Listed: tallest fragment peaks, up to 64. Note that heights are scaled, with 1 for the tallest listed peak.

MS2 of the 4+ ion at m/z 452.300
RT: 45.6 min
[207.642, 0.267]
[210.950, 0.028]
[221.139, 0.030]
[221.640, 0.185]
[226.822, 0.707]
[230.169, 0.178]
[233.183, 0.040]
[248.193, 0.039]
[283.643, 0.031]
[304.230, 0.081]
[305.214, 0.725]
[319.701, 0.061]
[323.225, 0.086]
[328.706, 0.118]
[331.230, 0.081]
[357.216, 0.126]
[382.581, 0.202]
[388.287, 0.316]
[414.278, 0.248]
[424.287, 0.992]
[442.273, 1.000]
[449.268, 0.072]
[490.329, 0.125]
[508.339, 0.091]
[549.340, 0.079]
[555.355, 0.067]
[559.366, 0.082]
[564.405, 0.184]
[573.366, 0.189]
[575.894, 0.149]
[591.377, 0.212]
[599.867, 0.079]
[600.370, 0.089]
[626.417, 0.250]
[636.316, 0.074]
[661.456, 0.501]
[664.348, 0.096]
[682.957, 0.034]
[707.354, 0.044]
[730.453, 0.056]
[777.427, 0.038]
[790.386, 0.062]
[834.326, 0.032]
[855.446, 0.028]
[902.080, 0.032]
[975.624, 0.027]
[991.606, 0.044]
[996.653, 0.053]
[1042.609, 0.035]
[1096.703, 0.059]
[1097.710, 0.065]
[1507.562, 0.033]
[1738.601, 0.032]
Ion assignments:
y2+ +IK(tmtpro)	564.41
y3+ +P	661.46
y3++	331.23
y5++ +GK(tmtpro)	575.89
y6++ +T	626.42
y7++ +I	682.96
b1+ +(tmtpro)-H	442.27
b1++	221.64
b2+ +I	555.36
b3++ +T	328.71
b4++ +G	357.22
b5++ +K(tmtpro)	573.37
b5+++	382.58
b3-H2O++	319.70
a1+	414.28
int. TGK(tmtpro)	591.38
intact tag	305.21
Rank 1: (tmtpro)-HITGK(tmtpro)PIK(tmtpro), high, 99%
Mods: a TMTpro tag on the N-terminus, a TMTpro tag on K5 and a TMTpro tag on K8
Molecular formula: C65[13C]21H147N15[15N]6O19
Theoretical neutral mass: 1805.1709 Da
Explained intensity: 51%
Backbone bonds with an ion: 6 of 7
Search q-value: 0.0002
Neutral mass: 1805.171 Da

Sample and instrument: Digestion protease: trypsin. The instrument used was Orbitrap Fusion Lumos.